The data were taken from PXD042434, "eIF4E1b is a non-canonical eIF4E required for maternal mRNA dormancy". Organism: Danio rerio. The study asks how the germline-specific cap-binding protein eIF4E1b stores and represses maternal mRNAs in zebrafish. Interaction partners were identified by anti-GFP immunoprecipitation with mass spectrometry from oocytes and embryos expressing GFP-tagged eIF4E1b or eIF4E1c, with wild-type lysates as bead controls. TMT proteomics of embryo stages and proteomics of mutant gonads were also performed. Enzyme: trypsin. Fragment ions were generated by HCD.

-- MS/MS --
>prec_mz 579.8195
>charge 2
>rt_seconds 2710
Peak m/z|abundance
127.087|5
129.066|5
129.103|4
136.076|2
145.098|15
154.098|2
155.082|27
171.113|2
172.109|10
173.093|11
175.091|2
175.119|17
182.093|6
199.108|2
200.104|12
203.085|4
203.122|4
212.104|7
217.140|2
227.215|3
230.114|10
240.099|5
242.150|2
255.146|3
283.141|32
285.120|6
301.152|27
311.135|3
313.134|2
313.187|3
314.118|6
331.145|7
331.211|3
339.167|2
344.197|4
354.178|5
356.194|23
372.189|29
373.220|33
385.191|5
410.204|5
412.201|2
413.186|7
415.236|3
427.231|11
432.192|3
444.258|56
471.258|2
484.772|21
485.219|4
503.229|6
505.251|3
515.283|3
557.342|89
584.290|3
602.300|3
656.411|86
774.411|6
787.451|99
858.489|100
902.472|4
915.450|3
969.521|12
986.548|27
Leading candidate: ATQAMVLAPTR (99%)
Chemical formula: C49H87N15O15S | Calculated monoisotopic mass: 1157.6227 Da | Matched intensity: 88% | Cleavages seen: 8 of 10 | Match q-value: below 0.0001 | Source protein: RNA helicase (eif4a1a, Q802C9) | Protein positions: 100-110 | Species: Danio rerio | Neutral mass: 1157.624 Da | Residues the ladder does not order: A1-T2, P9-T10
Peaks accounted for: a2 at 145.098, b2-H2O at 155.082, internal-PT-CO at 171.113, internal-QA-CO at 172.109, b2 at 173.093, internal-AM-CO at 175.091, y1 at 175.119, internal-PT at 199.108, internal-QA at 200.104, internal-AM at 203.085, internal-TQ-H2O at 212.104, internal-TQ at 230.114, b3-H2O at 283.141, b3 at 301.152, internal-QAM at 331.145, a4 at 344.197, b4-H2O at 354.178, y3-NH3 at 356.194, b4 at 372.189, y3 at 373.220, internal-AMVL at 415.236, y4-NH3 at 427.231, internal-TQAM at 432.192, y4 at 444.258, y9-H2O++ at 484.772, b5-H2O at 485.219, b5 at 503.229, y5 at 557.342, b6-H2O at 584.290, b6 at 602.300, y6 at 656.411, y7 at 787.451, y8 at 858.489, y9-NH3 at 969.521, y9 at 986.548